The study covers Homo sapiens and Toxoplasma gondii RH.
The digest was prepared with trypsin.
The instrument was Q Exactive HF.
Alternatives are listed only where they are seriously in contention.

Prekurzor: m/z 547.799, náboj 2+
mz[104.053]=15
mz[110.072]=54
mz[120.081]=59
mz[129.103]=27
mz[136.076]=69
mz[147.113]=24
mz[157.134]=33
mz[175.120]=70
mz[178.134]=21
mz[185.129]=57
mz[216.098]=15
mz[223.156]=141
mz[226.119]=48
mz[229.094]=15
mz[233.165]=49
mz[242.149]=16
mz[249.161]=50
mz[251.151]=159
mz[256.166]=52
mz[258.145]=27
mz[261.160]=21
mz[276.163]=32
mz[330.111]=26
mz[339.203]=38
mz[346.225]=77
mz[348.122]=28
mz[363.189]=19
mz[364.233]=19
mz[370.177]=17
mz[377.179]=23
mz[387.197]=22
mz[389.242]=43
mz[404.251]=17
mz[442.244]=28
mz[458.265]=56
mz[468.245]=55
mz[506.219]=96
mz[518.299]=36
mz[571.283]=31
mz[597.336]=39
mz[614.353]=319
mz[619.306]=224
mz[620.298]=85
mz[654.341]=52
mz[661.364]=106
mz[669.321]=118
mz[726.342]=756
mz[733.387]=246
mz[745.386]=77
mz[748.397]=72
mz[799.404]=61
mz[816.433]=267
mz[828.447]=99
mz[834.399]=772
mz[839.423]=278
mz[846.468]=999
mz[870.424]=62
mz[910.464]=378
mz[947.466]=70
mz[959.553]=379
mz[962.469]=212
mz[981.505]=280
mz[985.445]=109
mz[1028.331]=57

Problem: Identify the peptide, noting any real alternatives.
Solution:
#1 LAALGYTETR (confidence 99%)

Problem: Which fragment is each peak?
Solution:
- Y immonium, 136.08
- a2, 157.13
- y1, 175.12
- b2, 185.13
- internal ALG, 242.15
- b3, 256.17
- y2, 276.16
- y3-H2O, 387.20
- y5, 669.32
- y6, 726.34
- y7, 839.42
- y8, 910.46
- y9, 981.51

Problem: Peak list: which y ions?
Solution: y1, y2, y5, y6, y7, y8 and y9.

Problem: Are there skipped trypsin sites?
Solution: No missed sites.

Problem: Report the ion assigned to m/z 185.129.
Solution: The peak at m/z 185.129 is b2: the first 2 residues (LA), charge 1+.

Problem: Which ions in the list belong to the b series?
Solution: b2 and b3.